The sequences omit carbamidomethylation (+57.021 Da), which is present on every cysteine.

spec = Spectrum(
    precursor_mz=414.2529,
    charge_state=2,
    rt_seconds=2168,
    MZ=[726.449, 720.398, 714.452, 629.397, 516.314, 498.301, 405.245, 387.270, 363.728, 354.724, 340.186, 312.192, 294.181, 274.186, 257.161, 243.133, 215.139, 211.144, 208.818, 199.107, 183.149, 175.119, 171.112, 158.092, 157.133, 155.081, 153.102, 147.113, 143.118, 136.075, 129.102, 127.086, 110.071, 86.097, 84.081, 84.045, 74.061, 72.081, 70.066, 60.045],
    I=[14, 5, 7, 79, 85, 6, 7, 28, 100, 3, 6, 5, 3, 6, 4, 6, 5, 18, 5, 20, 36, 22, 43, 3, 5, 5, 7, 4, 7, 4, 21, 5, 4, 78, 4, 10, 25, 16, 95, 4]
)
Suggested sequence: TPLELVR
How sure: very high
Other contenders: none
Calculated monoisotopic mass: 826.4913 Da
Mass error: -0.0 ppm
Bonds covered: 6 of 6
Protein: 2-isopropylmalate synthase (leuA, A0A9R0P722)
Taxon: Amycolatopsis mediterranei
Neutral mass: 826.491 Da
What each peak is:
ion	m/z
y1	175.119
y2	274.186
y3	387.270
y4	516.314
y5	629.397
y6	726.449
y6++	363.728
b2	199.107
b3	312.192
y1-NH3	158.092
y2-NH3	257.161
y4-H2O	498.301
y6-H2O++	354.724
b3-H2O	294.181
a1	74.061
a2	171.112
p-H2O++	405.245
int. PL-CO	183.149
int. PL	211.144
int. LE-CO	215.139
int. LE	243.133
int. PLE	340.186
imm(P)	70.066
imm(V)	72.081
imm(E-H2O)	84.045
imm(L/I)	86.097

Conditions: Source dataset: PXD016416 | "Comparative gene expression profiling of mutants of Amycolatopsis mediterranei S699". Material from Amycolatopsis mediterranei S699 was analysed. The protease here was trypsin. Measurements were performed with Q Exactive as the instrument.